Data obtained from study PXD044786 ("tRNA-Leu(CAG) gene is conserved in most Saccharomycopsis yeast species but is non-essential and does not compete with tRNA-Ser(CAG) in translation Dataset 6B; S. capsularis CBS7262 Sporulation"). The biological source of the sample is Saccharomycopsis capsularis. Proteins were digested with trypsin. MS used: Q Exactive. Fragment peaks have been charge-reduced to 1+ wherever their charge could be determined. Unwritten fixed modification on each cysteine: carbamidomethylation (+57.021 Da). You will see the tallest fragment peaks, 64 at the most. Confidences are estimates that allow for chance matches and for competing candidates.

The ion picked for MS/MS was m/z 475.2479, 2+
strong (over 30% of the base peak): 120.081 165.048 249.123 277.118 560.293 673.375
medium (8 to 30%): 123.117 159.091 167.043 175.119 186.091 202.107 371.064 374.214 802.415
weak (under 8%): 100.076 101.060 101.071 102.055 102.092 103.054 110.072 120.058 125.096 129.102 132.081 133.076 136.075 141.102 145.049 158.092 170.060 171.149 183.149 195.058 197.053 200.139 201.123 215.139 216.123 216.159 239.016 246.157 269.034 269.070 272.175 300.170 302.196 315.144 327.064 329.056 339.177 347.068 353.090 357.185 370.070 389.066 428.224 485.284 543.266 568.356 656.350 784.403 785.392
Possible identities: {"FELWQAR": 0.99}
Mods: none | Monoisotopic mass: 948.4818 Da | Precursor error: -0.5 ppm | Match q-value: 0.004 | Protein: D-lactate dehydrogenase (cytochrome) (DASC09_005340, A0AAV5QFU3) | Precursor neutral mass: 948.481 Da | Residues whose order the peaks leave open: none
Assigned peaks: 101.071 is imm Q, 102.055 is imm E, 120.081 is imm F, 158.092 is y1-NH3, 159.091 is imm W, 175.119 is y1, 246.157 is y2, 249.123 is a2, 272.175 is int. LW-CO, 277.118 is b2, 300.170 is int. LW, 315.144 is int. WQ, 357.185 is y3-NH3, 374.214 is y3, 543.266 is y4-NH3, 560.293 is y4, 656.350 is y5-NH3, 673.375 is y5, 784.403 is y6-H2O, 785.392 is y6-NH3, 802.415 is y6